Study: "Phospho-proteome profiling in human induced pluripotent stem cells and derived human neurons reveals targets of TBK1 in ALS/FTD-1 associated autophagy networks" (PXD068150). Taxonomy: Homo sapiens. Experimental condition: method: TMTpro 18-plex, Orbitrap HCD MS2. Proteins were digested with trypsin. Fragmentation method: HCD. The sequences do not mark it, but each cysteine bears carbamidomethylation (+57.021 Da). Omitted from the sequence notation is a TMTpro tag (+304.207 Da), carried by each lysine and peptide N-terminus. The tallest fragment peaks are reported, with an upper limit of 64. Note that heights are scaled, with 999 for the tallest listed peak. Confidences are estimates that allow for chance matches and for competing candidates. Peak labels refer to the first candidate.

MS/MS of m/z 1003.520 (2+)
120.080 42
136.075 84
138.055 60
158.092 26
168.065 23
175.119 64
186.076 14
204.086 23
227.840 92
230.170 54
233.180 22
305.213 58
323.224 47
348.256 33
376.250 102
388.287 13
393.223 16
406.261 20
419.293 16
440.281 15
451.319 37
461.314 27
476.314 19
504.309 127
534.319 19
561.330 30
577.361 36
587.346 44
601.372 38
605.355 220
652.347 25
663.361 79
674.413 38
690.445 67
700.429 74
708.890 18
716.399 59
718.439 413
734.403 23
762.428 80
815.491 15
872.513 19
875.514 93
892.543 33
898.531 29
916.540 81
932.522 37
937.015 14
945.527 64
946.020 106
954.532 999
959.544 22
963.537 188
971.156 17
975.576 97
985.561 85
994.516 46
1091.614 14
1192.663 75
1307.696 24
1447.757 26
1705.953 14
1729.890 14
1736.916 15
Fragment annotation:
  175.119 y1
  393.223 y3
  1091.614 y10
  1192.663 y11
  1307.696 y12
  461.314 b1
  158.092 y1-NH3
  1447.757 y14-H3PO4
  601.372 b3-H3PO4
  716.399 b4-H3PO4
  652.347 b10-H3PO4²⁺
  708.890 b11-H3PO4²⁺
  954.532 precursor-H3PO4²⁺
  994.516 precursor-H2O²⁺
  120.080 F immonium
  305.213 tag ion
Peptide: RAS[Phospho]DTSLTQGIVAFR
Assignment confidence: 99%
PTMs: phosphorylation on S3
Explained intensity: 35%
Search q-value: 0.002
From protein: Serine/threonine-protein kinase SIK2 (SIK2, Q9H0K1)
Protein positions: 585-599
Precursor neutral mass: 2005.025 Da
Order taken from the database: A2-S3, S6-V12, A13-F14